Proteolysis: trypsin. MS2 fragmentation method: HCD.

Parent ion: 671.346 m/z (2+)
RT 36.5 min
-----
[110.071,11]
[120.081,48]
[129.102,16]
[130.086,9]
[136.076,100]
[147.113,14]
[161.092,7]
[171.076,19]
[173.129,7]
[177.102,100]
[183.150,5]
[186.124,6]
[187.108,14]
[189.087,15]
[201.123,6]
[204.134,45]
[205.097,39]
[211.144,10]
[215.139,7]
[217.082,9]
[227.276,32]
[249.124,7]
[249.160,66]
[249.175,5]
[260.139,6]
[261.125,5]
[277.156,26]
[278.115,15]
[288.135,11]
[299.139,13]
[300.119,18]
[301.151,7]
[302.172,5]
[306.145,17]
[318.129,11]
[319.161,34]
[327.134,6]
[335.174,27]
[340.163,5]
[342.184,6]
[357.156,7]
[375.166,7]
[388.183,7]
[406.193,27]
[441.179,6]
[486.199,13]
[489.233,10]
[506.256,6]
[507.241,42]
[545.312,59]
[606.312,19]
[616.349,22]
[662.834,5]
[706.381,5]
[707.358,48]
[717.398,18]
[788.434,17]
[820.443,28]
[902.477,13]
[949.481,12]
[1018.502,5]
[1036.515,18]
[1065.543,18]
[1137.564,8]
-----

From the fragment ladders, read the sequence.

The neutral mass of the precursor (m/z 671.346, 2+) is 1340.677 Da.

With water plus a proton (19.018) as the starting point, the y ladder from the C-terminus reads:
y1 147.113: +128.095 = K
y2 204.134: +57.021 = G
y3 335.174: +131.040 = M
y5 545.312: +210.138 = maybe L/I + P; order not shown
y6 616.349: +71.037 = A
y7 717.398: +101.049 = T
y8 788.434: +71.036 = A
y9 902.477: +114.043 = N
y10 1065.543: +163.066 = Y
Spacing between the final y ion and MH+: 276.14 = maybe L/I + Y; order not shown

The steps fix [276.14 Da]YNATA[210.138 Da]MGK, where a mass stands for residues that they leave open.

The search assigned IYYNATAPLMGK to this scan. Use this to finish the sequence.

276.14: IY, 276.147 by calculation
210.138: PL, 210.137 by calculation
Whole peptide: calculated 1340.680 Da, measured 1340.677.

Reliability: high
Assignments: 147.113 = y1 | 204.134 = y2 | 335.174 = y3 | 545.312 = y5 | 616.349 = y6 | 717.398 = y7 | 788.434 = y8 | 902.477 = y9 | 1065.543 = y10 | 277.156 = b2 | 129.102 = y1-H2O | 130.086 = y1-NH3 | 186.124 = y2-H2O | 187.108 = y2-NH3 | 249.160 = a2 | 662.834 = precursor-NH3 2+ | 342.184 = internal PLM | 441.179 = internal YYN | 136.076 = Y immonium